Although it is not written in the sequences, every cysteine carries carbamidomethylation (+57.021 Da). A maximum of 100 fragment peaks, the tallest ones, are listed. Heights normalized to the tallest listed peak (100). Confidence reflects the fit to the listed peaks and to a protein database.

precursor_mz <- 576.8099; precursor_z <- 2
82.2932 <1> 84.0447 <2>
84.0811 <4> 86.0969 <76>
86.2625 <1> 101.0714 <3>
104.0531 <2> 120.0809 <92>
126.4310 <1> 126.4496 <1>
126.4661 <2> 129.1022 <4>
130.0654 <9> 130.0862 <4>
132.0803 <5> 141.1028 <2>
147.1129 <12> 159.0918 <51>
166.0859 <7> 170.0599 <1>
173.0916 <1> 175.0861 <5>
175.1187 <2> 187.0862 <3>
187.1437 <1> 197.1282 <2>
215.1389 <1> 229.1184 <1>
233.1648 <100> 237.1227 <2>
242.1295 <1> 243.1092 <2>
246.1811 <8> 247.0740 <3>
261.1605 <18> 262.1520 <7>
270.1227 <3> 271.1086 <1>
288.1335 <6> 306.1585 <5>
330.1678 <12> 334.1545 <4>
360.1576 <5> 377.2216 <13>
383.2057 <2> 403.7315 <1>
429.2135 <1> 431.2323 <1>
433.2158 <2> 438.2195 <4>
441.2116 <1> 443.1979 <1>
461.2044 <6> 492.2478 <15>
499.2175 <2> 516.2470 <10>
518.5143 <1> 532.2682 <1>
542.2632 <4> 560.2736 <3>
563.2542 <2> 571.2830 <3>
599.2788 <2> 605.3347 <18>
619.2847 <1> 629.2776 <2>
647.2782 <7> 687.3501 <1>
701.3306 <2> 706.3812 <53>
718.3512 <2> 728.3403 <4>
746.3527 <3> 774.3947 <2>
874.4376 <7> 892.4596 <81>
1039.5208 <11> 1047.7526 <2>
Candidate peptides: {"LFWTLDMVK": "very high"}
Modifications: none; Molecular formula: C56H85N11O13S; Monoisotopic mass: 1151.6049 Da; Error: +0.3 ppm; Bonds covered: 8 of 8; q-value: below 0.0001; Protein: CPAF-like PDZ domain-containing protein (SMACR_03039, A0A8S8ZQZ6); Position in protein: 652-660; Organism: Sordaria macrospora; Observed mass: 1151.605 Da; Residues whose order the peaks leave open: none
Identified fragments: 84.0811 is imm. K-NH3, 86.0969 is imm. L/I, 104.0531 is imm. M, 120.0809 is imm. F, 129.1022 is y1-H2O, 130.0862 is y1-NH3, 147.1129 is y1, 159.0918 is imm. W, 187.1437 is int. TL-CO, 197.1282 is int. TL-H2O, 215.1389 is int. TL, 229.1184 is int. LD, 233.1648 is a2, 246.1811 is y2, 247.0740 is int. DM, 261.1605 is b2, 270.1227 is int. WT-H2O, 288.1335 is int. WT, 306.1585 is int. FW-CO, 330.1678 is int. TLD, 334.1545 is int. FW, 360.1576 is int. LDM, 377.2216 is y3, 438.2195 is y7-NH3^2, 461.2044 is int. TLDM, 492.2478 is y4, 516.2470 is int. WTLD, 605.3347 is y5, 706.3812 is y6, 892.4596 is y7, 1039.5208 is y8

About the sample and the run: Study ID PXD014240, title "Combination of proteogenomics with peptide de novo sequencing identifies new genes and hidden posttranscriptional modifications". The material is from Sordaria macrospora. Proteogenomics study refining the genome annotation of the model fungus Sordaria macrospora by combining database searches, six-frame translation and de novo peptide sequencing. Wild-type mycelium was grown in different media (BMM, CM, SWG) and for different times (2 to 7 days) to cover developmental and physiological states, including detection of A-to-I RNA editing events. The sample: strain: R19027 (wild type); genotype: wild type; genome: PRJNA391581; material: mycelium; time: 7 days; medium: BMM liquid medium; method: trypsin digestion, pH 8. Digest: trypsin.